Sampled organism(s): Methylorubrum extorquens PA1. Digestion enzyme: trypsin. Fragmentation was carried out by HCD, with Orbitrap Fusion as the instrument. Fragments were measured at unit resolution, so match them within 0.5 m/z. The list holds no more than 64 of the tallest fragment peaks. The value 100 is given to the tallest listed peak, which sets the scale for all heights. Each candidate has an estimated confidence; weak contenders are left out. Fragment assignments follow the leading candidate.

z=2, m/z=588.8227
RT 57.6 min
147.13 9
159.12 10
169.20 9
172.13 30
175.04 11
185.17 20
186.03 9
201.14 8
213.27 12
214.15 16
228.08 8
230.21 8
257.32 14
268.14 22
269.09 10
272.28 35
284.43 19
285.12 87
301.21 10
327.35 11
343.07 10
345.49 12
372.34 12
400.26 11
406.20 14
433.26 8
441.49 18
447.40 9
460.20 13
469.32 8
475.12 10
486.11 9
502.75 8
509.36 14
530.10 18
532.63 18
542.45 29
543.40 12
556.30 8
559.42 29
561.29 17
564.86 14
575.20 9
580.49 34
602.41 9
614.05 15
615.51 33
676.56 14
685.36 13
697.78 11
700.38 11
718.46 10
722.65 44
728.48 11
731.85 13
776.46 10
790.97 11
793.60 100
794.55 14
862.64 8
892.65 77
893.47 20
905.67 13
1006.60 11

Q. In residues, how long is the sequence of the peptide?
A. 11 residues in total.

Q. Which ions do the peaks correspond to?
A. y1 +R = 175.04 | y5 = 559.42 | y6 +Y = 722.65 | y7 +A = 793.60 | y8 +V = 892.65 | b2 +NG = 172.13 | b3 +L = 285.12 | y5-NH3 = 542.45 | y7-NH3 = 776.46 | b3-NH3 = 268.14 | a3 = 257.32 | y5-NH3 isotope = 543.40 | y7 isotope = 794.55 | y8 isotope = 893.47

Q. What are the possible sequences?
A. NGLVAYAALER, 99%